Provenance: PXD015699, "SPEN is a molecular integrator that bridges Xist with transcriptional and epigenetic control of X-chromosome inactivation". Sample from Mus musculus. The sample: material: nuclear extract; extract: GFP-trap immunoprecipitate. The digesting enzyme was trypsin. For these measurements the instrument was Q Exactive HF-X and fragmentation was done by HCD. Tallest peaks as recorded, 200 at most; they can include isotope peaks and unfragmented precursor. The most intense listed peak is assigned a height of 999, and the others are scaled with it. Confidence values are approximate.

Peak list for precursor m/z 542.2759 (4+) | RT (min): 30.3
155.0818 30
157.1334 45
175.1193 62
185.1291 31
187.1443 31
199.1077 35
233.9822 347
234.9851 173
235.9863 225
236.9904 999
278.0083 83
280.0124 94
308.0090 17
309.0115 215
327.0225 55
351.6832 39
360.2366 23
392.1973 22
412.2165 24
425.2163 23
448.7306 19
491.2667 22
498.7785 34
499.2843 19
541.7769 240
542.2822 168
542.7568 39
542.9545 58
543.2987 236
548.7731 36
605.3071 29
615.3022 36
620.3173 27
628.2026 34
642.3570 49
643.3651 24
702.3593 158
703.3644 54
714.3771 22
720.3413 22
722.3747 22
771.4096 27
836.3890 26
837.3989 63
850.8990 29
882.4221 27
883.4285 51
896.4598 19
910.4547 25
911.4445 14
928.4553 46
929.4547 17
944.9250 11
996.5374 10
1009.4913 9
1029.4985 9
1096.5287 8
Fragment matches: 392.1973 y3 +NMK, 491.2667 y4 +V, 605.3071 y5 +N, 702.3593 y6 +P, 351.6832 y6++, 928.4553 y8 +PE, 1029.4985 y9 +T, 615.3022 b5, 714.3771 b6 +V, 1009.4913 b9 +HSA, 910.4547 y8-H2O, 911.4445 y8-NH3, 703.3644 y6 iso1, 929.4547 y8 iso1
Putative IDs: {"KELEDVHSAKTPEPNVNMK": "90%"}
Explained intensity: 12% | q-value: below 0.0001 | Protein match: Elongator complex protein 4 (Elp4, Q9ER73) | Location: 139-157 | Species: Mus musculus | Measured neutral mass: 2165.074 Da | Order taken from the database: K1-D5, H7-A9, P12-E13, N17-K19